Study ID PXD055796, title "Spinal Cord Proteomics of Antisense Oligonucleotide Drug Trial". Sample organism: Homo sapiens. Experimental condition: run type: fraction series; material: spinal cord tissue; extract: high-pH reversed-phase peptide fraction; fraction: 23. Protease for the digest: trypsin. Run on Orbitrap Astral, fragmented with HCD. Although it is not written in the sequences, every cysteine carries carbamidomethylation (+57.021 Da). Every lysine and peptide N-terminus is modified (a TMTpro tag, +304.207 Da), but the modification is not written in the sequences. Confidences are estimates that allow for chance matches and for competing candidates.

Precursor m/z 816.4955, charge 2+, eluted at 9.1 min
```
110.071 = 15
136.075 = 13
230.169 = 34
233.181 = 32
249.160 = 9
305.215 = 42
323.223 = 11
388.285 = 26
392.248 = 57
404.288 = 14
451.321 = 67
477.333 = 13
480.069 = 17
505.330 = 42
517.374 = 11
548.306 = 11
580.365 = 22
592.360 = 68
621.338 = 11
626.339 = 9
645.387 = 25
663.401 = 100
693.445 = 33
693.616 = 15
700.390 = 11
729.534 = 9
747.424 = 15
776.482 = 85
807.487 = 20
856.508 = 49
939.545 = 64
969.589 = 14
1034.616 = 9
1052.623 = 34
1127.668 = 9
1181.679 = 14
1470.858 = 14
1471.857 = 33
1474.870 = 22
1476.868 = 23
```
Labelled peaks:
mz,ion
136.075,immonium Y
305.215,tag ion
392.248,b1
451.321,y1
477.333,a2
505.330,b2
580.365,y2
592.360,b3
645.387,b4-H2O
663.401,b4
693.445,y3
776.482,b5
807.487,prec-H2O^2
856.508,y4
939.545,b6
969.589,y5
1034.616,b7-H2O
1052.623,b7
1127.668,y7
1181.679,b8
Peptide candidates:
#1 SLSAIYLEK	99%
Theoretical neutral mass: 1630.9791 Da; Cleavages seen: 8 of 8; Protein match: Plectin (PLEC, Q15149)